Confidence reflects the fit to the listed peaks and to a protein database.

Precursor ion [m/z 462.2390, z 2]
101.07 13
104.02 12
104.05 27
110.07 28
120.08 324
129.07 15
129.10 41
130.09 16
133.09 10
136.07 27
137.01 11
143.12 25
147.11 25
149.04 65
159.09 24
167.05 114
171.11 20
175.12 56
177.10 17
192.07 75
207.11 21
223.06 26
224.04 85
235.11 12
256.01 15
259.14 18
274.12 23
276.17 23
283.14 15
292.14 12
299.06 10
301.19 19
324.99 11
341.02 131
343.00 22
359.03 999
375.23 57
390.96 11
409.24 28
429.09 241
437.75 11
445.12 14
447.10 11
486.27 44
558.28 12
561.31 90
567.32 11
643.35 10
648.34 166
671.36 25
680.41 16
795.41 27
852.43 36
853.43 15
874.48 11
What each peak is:
101.07 a2
120.08 Imm-F
129.07 b2
159.09 Imm-W
175.12 y1
259.14 y2-NH3
276.17 y2
375.23 y3
561.31 y4
648.34 y5
795.41 y6
852.43 y7
Call: AGFSWVTR [confident, 99%]
Mods: none | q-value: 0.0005

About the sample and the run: The digestion used trypsin. Source instrument: Q Exactive HF.